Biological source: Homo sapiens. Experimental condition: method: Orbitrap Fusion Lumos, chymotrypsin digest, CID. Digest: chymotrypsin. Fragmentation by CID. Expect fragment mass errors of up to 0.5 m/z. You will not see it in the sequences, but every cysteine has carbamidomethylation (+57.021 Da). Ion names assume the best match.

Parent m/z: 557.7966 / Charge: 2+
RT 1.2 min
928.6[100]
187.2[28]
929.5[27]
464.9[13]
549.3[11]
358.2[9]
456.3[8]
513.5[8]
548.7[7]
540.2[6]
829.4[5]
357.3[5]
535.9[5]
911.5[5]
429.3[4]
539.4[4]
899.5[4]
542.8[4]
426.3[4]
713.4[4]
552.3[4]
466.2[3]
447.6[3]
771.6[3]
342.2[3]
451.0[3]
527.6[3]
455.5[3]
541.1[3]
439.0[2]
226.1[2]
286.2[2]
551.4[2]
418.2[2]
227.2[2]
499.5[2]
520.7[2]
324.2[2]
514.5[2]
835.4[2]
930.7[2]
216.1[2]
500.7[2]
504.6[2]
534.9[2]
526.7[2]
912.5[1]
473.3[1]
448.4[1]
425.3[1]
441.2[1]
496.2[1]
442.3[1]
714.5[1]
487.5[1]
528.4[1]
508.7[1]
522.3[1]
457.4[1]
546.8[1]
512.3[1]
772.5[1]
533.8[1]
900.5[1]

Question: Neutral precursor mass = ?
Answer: The neutral mass is 1113.579 Da, from (m/z − 1.00728) × 2.

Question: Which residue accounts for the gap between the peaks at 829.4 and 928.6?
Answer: They sit 99.2 apart, and that matches valine (V) (residue mass 99.1).

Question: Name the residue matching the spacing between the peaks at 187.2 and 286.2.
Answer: The step is 99.0; valine (V) has residue mass 99.1 and matches it.

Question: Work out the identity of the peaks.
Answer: 187.2 y2, 286.2 y3, 456.3 b4-NH3, 457.4 b4-NH3 isotope, 464.9 b8^2+, 829.4 b7, 899.5 y8, 900.5 y8 isotope, 911.5 b8-NH3, 912.5 b8-NH3 isotope, 928.6 b8, 929.5 b8 isotope

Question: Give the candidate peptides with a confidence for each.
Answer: SKKENNQVPA - 99%